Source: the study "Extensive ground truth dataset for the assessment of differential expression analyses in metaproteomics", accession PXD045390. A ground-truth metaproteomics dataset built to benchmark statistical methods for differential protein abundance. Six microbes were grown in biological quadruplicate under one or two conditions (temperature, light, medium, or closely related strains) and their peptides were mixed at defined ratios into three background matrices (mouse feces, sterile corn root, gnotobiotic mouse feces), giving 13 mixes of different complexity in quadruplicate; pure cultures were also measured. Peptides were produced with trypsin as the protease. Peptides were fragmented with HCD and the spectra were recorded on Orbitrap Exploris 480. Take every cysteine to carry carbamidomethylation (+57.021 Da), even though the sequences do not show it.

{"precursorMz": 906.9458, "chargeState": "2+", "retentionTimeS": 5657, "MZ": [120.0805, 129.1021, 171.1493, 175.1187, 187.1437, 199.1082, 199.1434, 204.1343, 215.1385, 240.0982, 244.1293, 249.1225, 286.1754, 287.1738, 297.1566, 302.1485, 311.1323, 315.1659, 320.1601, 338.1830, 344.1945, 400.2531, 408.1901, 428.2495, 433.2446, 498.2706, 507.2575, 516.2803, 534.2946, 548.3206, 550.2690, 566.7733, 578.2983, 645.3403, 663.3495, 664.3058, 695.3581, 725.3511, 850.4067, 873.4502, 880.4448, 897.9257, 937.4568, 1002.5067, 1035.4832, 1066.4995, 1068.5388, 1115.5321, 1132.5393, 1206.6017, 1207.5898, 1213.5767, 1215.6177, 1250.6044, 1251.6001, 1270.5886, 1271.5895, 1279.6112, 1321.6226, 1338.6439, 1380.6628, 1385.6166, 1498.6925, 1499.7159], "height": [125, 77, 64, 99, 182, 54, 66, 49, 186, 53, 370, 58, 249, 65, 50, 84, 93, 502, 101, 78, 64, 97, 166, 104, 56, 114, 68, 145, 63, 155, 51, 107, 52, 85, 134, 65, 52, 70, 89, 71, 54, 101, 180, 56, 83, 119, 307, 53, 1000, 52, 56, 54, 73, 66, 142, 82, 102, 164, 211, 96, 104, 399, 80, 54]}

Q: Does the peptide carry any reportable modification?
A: Yes (oxidation on M16).

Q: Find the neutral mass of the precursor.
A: It is 1811.877 Da, since (m/z − 1.00728) × 2 gives that value.

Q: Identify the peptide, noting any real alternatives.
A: TIAFTFPGQGSQAVGM(ox)GK
Certainty: 99%
Next best: n/a

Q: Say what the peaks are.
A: immonium F (120.08), y1-H2O (129.10), a2 (187.14), y2 (204.13), b2 (215.14), b3 (286.18), internal-FPG (302.15), internal-AFT (320.16), y4-CH4SO (344.19), y4 (408.19), b4 (433.24), y5 (507.26), b5-H2O (516.28), b5 (534.29), y12++ (566.77), y6 (578.30), b6-H2O (663.35), y9 (850.41), b10-H2O (1002.51), y11 (1035.48), y12-CH4SO (1068.54), y12 (1132.54), y13 (1279.61), y14 (1380.66)

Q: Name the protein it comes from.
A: Malonyl CoA-acyl carrier protein transacylase (fabD, Q1MJ08, Rhizobium johnstonii), residues 2 to 19 (not unique: other genes encoding it, 10).